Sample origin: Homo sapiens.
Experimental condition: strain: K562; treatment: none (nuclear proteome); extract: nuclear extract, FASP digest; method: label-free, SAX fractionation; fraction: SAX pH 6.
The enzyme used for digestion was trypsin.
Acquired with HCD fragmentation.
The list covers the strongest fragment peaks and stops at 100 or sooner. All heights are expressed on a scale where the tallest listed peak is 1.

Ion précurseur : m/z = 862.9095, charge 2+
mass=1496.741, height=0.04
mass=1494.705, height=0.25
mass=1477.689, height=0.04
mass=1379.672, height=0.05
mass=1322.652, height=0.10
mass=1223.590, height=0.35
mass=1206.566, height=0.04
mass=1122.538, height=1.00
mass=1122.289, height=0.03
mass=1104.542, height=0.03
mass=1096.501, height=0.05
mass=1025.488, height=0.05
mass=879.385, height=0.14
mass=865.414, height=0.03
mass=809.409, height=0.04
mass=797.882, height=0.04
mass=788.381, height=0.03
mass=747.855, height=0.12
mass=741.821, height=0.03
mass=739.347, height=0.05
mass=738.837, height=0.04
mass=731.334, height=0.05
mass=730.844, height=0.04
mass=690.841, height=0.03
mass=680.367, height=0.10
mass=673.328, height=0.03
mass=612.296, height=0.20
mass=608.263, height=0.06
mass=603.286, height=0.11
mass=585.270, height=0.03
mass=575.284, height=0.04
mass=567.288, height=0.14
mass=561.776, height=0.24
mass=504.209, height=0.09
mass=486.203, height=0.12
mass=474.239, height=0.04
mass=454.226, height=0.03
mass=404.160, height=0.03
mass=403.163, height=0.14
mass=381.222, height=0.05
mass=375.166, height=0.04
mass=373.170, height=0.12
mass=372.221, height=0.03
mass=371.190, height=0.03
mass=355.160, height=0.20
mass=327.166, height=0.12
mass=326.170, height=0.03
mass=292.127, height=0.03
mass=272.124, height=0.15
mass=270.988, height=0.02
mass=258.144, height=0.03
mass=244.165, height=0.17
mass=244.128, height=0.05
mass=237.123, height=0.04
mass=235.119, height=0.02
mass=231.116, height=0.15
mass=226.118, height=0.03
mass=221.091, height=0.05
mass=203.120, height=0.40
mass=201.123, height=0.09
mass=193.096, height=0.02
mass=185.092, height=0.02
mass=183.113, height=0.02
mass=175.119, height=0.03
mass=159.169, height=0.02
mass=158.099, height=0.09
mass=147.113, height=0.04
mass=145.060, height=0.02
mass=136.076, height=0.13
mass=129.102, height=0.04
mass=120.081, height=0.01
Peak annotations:
147.11	y1
244.17	y2
381.22	y3
567.29	y5
680.37	y6
809.41	y7
1025.49	y9
1122.54	y10
561.78	y10++
1223.59	y11
612.30	y11++
1322.65	y12
1379.67	y13
1494.71	y14
747.86	y14++
231.12	b2
403.16	b4
603.29	b6
129.10	y1-H2O
1104.54	y10-H2O
1206.57	y11-NH3
1477.69	y14-NH3
739.35	y14-NH3++
788.38	y15-H2O++
585.27	b6-H2O
203.12	a2
375.17	a4
575.28	a6
183.11	int(VT-H2O)
185.09	int(PS)
201.12	int(VT)
235.12	int(HP)
258.14	int(GVT)
272.12	int(VN[Deamidated]G)
371.19	int(VN[Deamidated]GV)
373.17	int(N[Deamidated]GVT)
Rank 1: MVN[Deamidated]GVTPSEELGEHPK
ID confidence: confident
Modifications: deamidation on N3; Chemical formula: C73H117N19O27S; Error: -2.5 ppm; Cleavages seen: 12 of 15; From protein: Histone-lysine N-methyltransferase 2D (KMT2D, O14686); Location: 4638-4653; Precursor neutral mass: 1723.804 Da; Residues whose order the peaks leave open: M1-V2, S8-E9, G12-E13